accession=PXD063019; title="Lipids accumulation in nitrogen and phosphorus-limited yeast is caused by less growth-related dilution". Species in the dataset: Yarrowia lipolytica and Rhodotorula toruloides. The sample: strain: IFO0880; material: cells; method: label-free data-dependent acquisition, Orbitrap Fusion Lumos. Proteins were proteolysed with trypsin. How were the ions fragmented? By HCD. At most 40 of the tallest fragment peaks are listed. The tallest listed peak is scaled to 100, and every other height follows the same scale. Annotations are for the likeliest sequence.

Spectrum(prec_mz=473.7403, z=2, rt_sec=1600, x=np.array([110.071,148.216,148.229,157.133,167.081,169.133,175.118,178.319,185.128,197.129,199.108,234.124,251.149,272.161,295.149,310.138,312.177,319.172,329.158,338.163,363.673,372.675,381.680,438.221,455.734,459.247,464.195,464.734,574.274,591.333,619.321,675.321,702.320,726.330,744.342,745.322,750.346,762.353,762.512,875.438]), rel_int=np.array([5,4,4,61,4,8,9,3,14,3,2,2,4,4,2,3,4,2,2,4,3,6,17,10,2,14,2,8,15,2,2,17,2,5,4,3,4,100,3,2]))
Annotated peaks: {"y1": 175.118, "y2": 312.177, "y3": 459.247, "y4": 574.274, "y5": 675.321, "y5²⁺": 338.163, "y6": 762.353, "y6²⁺": 381.680, "y7": 875.438, "y7²⁺": 438.221, "b2": 185.128, "b3": 272.161, "y2-NH3": 295.149, "y5-H2O²⁺": 329.158, "y6-H2O": 744.342, "y6-NH3": 745.322, "y6-H2O²⁺": 372.675, "a2": 157.133, "p-H2O²⁺": 464.734, "H immonium": 110.071}
Peptide call: ALSTDFHR, very high
Mass error: -0.8 ppm
Intensity explained: 82%
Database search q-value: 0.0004
Neutral mass: 945.466 Da
Residues whose order the peaks leave open: none